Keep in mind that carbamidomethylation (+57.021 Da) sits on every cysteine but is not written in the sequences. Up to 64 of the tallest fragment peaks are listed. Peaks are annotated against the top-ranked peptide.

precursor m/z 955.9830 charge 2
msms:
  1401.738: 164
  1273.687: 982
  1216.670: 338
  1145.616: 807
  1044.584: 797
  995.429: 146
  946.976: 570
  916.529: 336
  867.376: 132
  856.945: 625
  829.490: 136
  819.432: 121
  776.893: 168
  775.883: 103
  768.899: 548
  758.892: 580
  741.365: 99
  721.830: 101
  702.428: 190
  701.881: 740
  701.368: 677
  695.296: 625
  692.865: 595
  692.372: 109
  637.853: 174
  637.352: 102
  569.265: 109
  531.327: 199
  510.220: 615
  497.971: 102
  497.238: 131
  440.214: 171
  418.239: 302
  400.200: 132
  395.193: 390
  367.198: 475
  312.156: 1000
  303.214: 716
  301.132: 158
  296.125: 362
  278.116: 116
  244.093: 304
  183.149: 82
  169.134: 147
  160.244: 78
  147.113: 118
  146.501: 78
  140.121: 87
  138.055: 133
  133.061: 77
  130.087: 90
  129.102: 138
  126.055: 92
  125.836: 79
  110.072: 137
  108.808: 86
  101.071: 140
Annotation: 147.113 y1+ +K, 303.214 y2+ +R, 418.239 y3+ +D, 531.327 y4+ +L, 829.490 y7+ +QGL, 916.529 y8+ +S, 1044.584 y10+ +GA, 1145.616 y11+ +T, 1216.670 y12+ +A, 1273.687 y13+ +G, 637.352 y13++, 1401.738 y14+ +Q, 701.368 y14++, 758.892 y15++ +D, 856.945 y17++ +PV, 296.125 b3+ +[Gln->pyro-Glu]-QSP, 395.193 b4+ +V, 510.220 b5+ +D, 695.296 b7+ +QG, 867.376 b9+ +AT, 995.429 b11+ +GA, 129.102 y1-H2O+, 130.087 y1-NH3+, 692.372 y14-H2O++, 692.865 y14-NH3++, 278.116 b3-H2O+, 367.198 a4+, 946.976 p-H2O++, 244.093 internal DQ, 312.156 internal PVD, 440.214 internal PVDQ, 497.238 internal PVDQG, 101.071 imm. Q
Candidates:
#1 [Gln->pyro-Glu]-QSPVDQGATGASQGLLDRK - 99%
Calculated mass: 1909.9494 Da
Error: +1.1 ppm
Explained intensity: 77%
Backbone bonds with an ion: 14 of 18
Source protein: Syndecan-1 (SDC1, P18827)
Species: Homo sapiens
Order not fixed by the main ion series: Q1-S2, G10-A11, Q13-L15

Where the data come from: The specimen is from Homo sapiens. Recorded for this sample: method: Q Exactive, LC-MS/MS. Which fragmentation method? HCD.